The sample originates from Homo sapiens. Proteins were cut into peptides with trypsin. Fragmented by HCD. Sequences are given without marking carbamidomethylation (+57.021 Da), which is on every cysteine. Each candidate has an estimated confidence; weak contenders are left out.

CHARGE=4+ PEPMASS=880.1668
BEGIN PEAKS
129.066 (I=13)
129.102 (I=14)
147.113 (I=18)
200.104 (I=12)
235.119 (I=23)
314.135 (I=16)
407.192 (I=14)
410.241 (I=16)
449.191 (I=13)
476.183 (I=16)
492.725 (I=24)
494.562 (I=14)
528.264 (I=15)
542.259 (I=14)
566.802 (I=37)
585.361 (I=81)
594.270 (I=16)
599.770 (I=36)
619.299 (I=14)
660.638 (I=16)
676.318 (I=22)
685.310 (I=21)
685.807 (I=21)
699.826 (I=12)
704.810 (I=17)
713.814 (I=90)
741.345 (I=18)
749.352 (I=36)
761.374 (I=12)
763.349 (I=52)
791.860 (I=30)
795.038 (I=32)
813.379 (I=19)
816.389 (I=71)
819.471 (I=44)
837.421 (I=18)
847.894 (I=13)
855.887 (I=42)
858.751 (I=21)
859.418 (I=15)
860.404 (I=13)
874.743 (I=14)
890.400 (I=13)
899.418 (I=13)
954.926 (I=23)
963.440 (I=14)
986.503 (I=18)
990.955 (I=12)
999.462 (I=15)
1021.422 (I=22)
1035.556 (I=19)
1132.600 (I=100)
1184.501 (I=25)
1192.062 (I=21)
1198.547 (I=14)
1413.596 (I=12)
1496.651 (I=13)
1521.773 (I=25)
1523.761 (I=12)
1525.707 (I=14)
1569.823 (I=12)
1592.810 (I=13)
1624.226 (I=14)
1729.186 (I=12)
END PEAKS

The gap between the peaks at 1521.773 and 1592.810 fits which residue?
The separation is 71.037, consistent with alanine (A) at residue mass 71.037.

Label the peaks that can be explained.
ion	m/z
y1 +K	147.113
y5	585.361
y7 +PH	819.471
y7++	410.241
y9 +SE	1035.556
y10 +P	1132.600
y10++	566.802
y15	1521.773
y15++	761.374
y16 +A	1592.810
y34++	1624.226
b6	619.299
b7 +G	676.318
b8 +H	813.379
b8++	407.192
b10++ +NG	492.725
b11++ +V	542.259
b12 +D	1198.547
b12++	599.770
b14++ +GN	685.310
b15++ +G	713.814
b16 +V	1525.707
b16++	763.349
b17++ +G	791.860
b18++ +Q	855.887
b19++ +S	899.418
b20++ +Q	963.440
y1-H2O	129.102
b15-H2O++	704.810
b19-H2O++	890.400
b20-NH3++	954.926
b26-H2O++	1184.501
internal AG	129.066
internal QA	200.104
internal PH	235.119
internal PSE	314.135
b14++ isotope	685.807

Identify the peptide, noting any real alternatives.
NRGSGFGHNGVDGNGVGQSQAGSGSTPSEPHPVLEK, probability 0.99

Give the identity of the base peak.
The ion observed at m/z 1132.600 is y10. It represents the last 10 residues (PSEPHPVLEK), charge 1+.

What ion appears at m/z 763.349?
The signal at m/z 763.349 is annotated b16++: the first 16 residues (NRGSGFGHNGVDGNGV), charge 2+.

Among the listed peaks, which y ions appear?
y1, y5, y7, y9, y10, y15, y16 and y34.

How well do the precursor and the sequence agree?
That is an error of +0.4 ppm, since the calculated m/z is 880.1664.